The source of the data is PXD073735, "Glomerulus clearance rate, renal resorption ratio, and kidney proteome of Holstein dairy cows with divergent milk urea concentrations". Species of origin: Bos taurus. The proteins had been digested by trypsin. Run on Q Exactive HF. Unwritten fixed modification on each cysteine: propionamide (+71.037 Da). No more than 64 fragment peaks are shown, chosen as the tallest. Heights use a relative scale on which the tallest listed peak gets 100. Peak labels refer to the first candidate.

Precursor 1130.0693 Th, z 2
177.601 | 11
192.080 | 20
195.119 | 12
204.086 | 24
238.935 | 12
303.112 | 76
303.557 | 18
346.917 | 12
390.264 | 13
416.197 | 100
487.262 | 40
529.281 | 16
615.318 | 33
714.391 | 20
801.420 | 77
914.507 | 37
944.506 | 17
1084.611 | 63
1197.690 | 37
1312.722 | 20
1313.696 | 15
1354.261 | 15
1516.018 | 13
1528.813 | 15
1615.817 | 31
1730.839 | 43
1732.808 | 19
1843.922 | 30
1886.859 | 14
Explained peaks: 487.262 (y5), 615.318 (y6), 714.391 (y7), 801.420 (y8), 914.507 (y9), 1084.611 (y11), 1197.690 (y12), 1312.722 (y13), 1528.813 (y15), 1615.817 (y16), 1730.839 (y17), 1843.922 (y18), 303.112 (b2), 416.197 (b3), 529.281 (b4)
Candidate peptides:
* CQLIDSSEDLGLISVQGPASR: 0.99
PTMs: only the fixed ones; Chemical formula: C94H159N27O35S; Monoisotopic mass: 2258.1213 Da; Backbone bonds with an ion: 13 of 20; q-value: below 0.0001; Protein's organism: Bos taurus; Precursor neutral mass: 2258.124 Da; Order not shown by the fragments: C1-Q2, S7-E8, G11-L12, G17-R21